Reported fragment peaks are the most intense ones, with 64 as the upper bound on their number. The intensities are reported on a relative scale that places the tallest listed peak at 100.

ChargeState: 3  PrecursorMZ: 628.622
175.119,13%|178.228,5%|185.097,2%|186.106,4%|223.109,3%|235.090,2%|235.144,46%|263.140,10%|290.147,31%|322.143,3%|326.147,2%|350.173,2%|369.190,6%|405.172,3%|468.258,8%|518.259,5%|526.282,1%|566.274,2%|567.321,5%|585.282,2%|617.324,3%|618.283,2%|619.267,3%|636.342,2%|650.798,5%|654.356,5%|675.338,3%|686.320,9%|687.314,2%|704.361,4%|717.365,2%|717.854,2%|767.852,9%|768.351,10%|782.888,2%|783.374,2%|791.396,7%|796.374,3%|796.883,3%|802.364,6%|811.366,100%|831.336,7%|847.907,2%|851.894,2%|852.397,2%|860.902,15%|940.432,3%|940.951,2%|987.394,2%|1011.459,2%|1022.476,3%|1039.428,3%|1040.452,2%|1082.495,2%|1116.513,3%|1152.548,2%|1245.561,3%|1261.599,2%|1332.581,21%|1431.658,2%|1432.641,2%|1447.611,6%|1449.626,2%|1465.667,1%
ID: YVSYAMIAGDSSVLDDR, carrying a sodium ion in place of a proton (+21.982 Da) at an undetermined site
Certainty: 0.90
Observed mass: 1882.844 Da
Identified fragments: y1 at 175.119, a2 at 235.144, b2 at 263.140, y2 at 290.147, internal SYA at 322.143, b3 at 350.173, y3 at 405.172, y4 at 518.259, b5-H2O at 566.274, y11^2+ at 585.282, y5 at 617.324, y12^2+ at 650.798, y13^2+ at 686.320, y6 at 704.361, y14^2+ at 767.852, y14^2+ isotope at 768.351, y7 at 791.396, y15-H2O^2+ at 802.364, y15^2+ at 811.366, y16-H2O^2+ at 851.894, y16-NH3^2+ at 852.397, y16^2+ at 860.902, y10-NH3 at 1039.428

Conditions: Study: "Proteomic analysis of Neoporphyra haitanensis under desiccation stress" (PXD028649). This sample is of Pyropia haitanensis origin. Conditions of this sample: material: thalli; treatment: desiccation to 5% relative water content. Protein digestion was performed with trypsin. Measured on Orbitrap Fusion Lumos (HCD).